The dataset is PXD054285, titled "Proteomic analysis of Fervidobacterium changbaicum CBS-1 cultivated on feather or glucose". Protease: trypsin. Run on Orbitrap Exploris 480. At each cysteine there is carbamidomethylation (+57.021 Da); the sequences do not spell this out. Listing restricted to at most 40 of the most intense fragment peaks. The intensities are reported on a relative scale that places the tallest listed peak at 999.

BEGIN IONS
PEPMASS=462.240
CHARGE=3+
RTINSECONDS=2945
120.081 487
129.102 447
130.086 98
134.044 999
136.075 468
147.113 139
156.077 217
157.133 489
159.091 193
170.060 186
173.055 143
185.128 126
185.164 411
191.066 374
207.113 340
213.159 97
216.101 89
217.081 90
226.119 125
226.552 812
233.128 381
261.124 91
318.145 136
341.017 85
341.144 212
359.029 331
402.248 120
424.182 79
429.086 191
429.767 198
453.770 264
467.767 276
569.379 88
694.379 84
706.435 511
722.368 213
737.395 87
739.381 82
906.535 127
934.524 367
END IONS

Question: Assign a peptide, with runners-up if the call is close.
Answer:
* VISIRHPMPYGD (99%)

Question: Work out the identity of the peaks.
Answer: 134.044 y1, 136.075 imm(Y), 173.055 y2-H2O, 185.164 a2, 191.066 y2, 213.159 b2, 318.145 int(PYG), 402.248 b7++, 467.767 b8++, 569.379 b5, 706.435 b6, 906.535 a8, 934.524 b8

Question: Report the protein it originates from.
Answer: GTPase (CBS1_02390, A0ABX5QQP5), residues 154 to 165.

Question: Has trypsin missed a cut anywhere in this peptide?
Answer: It contains 1, located after R5.

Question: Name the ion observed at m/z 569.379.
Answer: The peak at m/z 569.379 comes from b5, that is, the first 5 residues (VISIR), charge 1+.